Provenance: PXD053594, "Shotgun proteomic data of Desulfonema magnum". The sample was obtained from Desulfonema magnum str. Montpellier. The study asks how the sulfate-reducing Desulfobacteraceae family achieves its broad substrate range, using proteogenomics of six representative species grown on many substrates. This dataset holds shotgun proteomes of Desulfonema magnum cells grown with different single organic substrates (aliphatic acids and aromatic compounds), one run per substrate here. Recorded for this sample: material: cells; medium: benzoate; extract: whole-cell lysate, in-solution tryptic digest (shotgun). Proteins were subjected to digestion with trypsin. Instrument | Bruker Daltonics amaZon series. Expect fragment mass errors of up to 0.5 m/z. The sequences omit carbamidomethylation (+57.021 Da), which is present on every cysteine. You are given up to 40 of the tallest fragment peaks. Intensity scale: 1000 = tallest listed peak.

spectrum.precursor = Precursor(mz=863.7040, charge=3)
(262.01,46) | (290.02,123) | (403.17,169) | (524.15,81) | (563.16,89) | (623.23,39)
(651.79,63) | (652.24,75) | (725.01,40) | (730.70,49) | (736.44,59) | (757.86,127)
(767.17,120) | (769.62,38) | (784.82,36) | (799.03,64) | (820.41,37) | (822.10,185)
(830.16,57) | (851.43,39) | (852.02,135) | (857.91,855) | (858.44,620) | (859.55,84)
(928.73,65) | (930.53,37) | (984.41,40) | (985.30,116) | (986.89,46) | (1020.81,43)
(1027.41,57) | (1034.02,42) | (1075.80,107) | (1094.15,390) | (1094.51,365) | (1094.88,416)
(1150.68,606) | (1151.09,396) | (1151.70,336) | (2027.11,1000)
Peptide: CELCGNIVEVLHGGEGELVCCGK
Conf.: firm, 99%
Elemental formula: C105H173N31O37S4 | Calculated mass: 2588.1492 Da | Precursor error: -22.8 ppm | Backbone bonds with an ion: 11 of 22 | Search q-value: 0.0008 | Organism: Desulfonema magnum | Measured neutral mass: 2588.090 Da | Order taken from the database: C1-E2, I7-V8, V10-L11, H12-E17, C20-K23
Assignments: 2027.11: y19, 857.91: precursor-H2O^3+, 1150.68: y21^2+, 1094.15: y20^2+, 822.10: y15^2+, 403.17: b3, 757.86: y14^2+, 290.02: b2, 985.30: y18^2+, 1075.80: b9, 563.16: b4, 524.15: y4, 652.24: y12^2+, 928.73: y17^2+, 736.44: y6, 262.01: a2, 984.41: b18^2+, 623.23: y5